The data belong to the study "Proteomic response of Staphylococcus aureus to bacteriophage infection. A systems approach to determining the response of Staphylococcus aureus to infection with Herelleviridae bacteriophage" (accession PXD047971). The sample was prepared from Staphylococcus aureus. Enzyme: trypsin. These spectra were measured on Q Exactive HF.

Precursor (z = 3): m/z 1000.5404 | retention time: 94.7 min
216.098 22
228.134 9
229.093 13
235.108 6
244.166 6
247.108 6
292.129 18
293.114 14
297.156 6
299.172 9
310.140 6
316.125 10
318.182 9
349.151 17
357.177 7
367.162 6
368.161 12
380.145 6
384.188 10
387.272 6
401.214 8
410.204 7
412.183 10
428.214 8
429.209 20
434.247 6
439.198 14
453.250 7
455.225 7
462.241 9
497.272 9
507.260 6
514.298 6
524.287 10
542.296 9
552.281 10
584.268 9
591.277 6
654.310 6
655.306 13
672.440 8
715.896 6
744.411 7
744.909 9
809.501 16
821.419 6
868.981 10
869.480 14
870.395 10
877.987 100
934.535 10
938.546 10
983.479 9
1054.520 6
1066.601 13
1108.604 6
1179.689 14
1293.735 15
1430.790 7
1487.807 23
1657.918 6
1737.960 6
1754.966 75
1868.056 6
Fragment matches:
| m/z | ion |
|---|---|
| 387.272 | y3 +LVR |
| 672.440 | y6 +SVV |
| 809.501 | y7 +H |
| 938.546 | y8 +E |
| 1066.601 | y9 +Q |
| 1179.689 | y10 +L |
| 1293.735 | y11 +N |
| 1430.790 | y12 +H |
| 715.896 | y12^2+ |
| 1487.807 | y13 +G |
| 744.411 | y13^2+ |
| 1657.918 | y15 +GI |
| 1754.966 | y16 +P |
| 877.987 | y16^2+ |
| 1868.056 | y17 +I |
| 934.535 | y17^2+ |
| 1108.604 | y20^2+ +NAY |
| 429.209 | b4 |
| 542.296 | b5 +I |
| 1737.960 | y16-17 |
| 868.981 | y16-18^2+ |
| 869.480 | y16-17^2+ |
| 297.156 | b3-18 |
| 412.183 | b4-17 |
| 524.287 | b5-18 |
| 654.310 | b6-17 |
| 401.214 | a4 |
| 514.298 | a5 |
| 228.134 | internal NI |
| 229.093 | internal NN |
| 235.108 | internal AY |
| 299.172 | internal INA |
| 316.125 | internal SNN |
| 349.151 | internal NAY |
| 357.177 | internal NIE |
| 428.214 | internal EINA |
| 744.909 | y13^2+ 13C |
Match: LSNNIEINAYIPGIGHNLQEHSVVLVR
ID confidence: high
Elemental formula: C133H215N39O40 | Theoretical neutral mass: 2998.5989 Da | Mass error: +0.2 ppm | Matched intensity: 68% | Cleavages seen: 15 of 26 | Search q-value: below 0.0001 | Taxon: Staphylococcus aureus | Measured neutral mass: 2998.599 Da | Order taken from the database: L1-N4, E6-I7, N8-Y10, G13-I14, S22-V24, L25-R27